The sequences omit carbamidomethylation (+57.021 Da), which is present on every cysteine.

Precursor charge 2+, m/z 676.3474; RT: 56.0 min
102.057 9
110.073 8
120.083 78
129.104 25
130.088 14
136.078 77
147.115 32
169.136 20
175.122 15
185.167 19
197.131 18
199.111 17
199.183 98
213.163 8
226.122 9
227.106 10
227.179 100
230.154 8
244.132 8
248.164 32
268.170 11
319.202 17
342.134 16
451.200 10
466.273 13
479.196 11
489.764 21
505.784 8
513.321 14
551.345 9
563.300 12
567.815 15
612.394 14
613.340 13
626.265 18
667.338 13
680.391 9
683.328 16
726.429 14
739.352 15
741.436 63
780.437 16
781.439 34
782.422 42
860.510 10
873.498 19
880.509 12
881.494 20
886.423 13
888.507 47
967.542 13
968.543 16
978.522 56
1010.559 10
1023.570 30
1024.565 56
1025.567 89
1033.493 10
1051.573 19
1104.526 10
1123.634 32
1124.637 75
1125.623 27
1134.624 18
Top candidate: PEDHFIFFATK, near certain
Modifications: none; Backbone bonds with an ion: 9 of 10; Peptide ends: one end was not made by the enzyme
Assigned peaks:
| m/z | ion |
|---|---|
| 147.115 | y1 |
| 248.164 | y2 |
| 319.202 | y3 |
| 466.273 | y4 |
| 613.340 | y5 |
| 726.429 | y6 |
| 873.498 | y7 |
| 1010.559 | y8 |
| 505.784 | y8 2+ |
| 563.300 | y9 2+ |
| 227.106 | b2 |
| 342.134 | b3 |
| 479.196 | b4 |
| 626.265 | b5 |
| 739.352 | b6 |
| 886.423 | b7 |
| 1033.493 | b8 |
| 1104.526 | b9 |
| 129.104 | y1-H2O |
| 130.088 | y1-NH3 |
| 230.154 | y2-H2O |
| 199.111 | a2 |
| 451.200 | a4 |
| 667.338 | precursor-H2O 2+ |
| 102.057 | Imm-E |
| 110.073 | Imm-H |
| 120.083 | Imm-F |

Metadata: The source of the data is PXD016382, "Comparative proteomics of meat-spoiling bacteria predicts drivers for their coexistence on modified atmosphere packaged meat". The sample: material: bacterial cells; medium: meat simulation medium; time: exponential growth phase. Digestion protease: trypsin. Spectra from Q Exactive HF-X, fragmentation method HCD.